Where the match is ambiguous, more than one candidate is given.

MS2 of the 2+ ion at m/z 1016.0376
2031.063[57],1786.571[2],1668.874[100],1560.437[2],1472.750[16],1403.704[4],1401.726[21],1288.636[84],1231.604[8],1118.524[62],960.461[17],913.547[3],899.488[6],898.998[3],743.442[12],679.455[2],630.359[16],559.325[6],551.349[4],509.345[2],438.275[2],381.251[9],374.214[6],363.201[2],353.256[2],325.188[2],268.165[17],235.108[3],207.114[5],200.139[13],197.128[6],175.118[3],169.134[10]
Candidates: {"YAKPVALGITGPGMTAEQAR": 0.99}
Modified residues: none | Elemental formula: C89H147N25O27S | Calculated mass: 2030.0619 Da | Matched intensity: 94% | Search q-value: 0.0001 | Taxon: Nitrososphaera viennensis
Identified fragments: 1668.874 (y17) | 1288.636 (y13) | 1118.524 (y11) | 2031.063 (parent) | 1401.726 (y14) | 960.461 (y9) | 268.165 (internal PVA) | 1472.750 (y15) | 630.359 (b6) | 200.139 (internal AK) | 743.442 (b7) | 169.134 (internal PV-CO) | 381.251 (internal PVAL) | 1231.604 (y12) | 197.128 (internal PV) | 559.325 (b5) | 374.214 (y3) | 207.114 (a2) | 898.998 (y18++) | 175.118 (y1) | 913.547 (b9) | 235.108 (b2) | 363.201 (b3)

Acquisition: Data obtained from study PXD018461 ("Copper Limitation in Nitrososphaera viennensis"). Species of origin: Nitrososphaera viennensis EN76. Recorded for this sample: strain: EN76; material: cells; treatment: copper limitation (TETA chelator); time: 13 days; extract: TRIzol protein extract. Enzyme used for proteolysis: trypsin. What were the spectra measured on? Q Exactive Plus. Charge deconvolution was applied to those fragments whose charge was readable.